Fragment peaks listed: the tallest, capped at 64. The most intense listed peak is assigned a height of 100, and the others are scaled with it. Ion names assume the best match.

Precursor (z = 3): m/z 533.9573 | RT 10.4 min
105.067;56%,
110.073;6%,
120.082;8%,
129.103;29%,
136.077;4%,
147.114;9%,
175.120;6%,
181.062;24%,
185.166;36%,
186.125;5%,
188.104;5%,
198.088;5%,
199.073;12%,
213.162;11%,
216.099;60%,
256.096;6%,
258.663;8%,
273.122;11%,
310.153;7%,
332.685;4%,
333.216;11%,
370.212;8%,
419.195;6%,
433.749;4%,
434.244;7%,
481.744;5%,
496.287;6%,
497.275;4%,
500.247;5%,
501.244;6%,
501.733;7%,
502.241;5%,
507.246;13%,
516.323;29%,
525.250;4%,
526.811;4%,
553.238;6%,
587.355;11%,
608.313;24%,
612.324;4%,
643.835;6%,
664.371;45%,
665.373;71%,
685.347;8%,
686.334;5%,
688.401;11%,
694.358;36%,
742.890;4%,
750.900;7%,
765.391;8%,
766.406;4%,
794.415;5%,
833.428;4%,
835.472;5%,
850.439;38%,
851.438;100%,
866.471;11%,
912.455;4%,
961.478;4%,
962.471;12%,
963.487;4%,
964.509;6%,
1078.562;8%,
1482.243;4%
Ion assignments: 110.073 -> immonium H; 120.082 -> immonium F; 129.103 -> y1-18; 147.114 -> y1; 185.166 -> a2; 213.162 -> b2; 258.663 -> y5^2; 310.153 -> internal-TAH; 370.212 -> internal-PSGK; 516.323 -> y5; 587.355 -> y6; 608.313 -> y11^2; 643.835 -> y12^2; 685.347 -> y13-18^2; 688.401 -> y7; 694.358 -> y13^2; 750.900 -> y14^2; 765.391 -> b7; 835.472 -> y8; 912.455 -> b8; 964.509 -> y9; 1078.562 -> y10
Leading candidate: VITAHNEFTAPSGKK
ID confidence: 0.99
Modified residues: none | Molecular formula: C71H114N20O22 | Precursor error: +5.3 ppm | Share of listed intensity explained: 32% | Bond coverage: 11 of 14 | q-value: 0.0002 | Measured neutral mass: 1598.850 Da | Order not shown by the fragments: P11-K14
Probable second peptide in the scan: SQGEPAYSVK (2+), giving 216.099 -> b2; 273.122 -> b3; 333.216 -> y3; 664.371 -> y6; 850.439 -> y8

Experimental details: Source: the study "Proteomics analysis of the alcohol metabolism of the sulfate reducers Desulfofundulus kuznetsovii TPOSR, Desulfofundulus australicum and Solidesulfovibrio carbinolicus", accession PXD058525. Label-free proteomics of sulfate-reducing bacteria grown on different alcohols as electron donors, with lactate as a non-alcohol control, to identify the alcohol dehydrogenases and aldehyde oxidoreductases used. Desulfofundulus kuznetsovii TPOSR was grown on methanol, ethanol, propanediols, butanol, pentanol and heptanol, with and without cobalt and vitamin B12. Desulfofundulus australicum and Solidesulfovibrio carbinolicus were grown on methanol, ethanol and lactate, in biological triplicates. Sample details: material: cells; genotype: wild type; treatment: electron donor: ethanol; dose: 20 mM; medium: sulfate basal medium with cobalt and vitamin B12; time: mid-exponential phase. Enzyme: trypsin. Instrument: Orbitrap Exploris 480; fragmentation: HCD.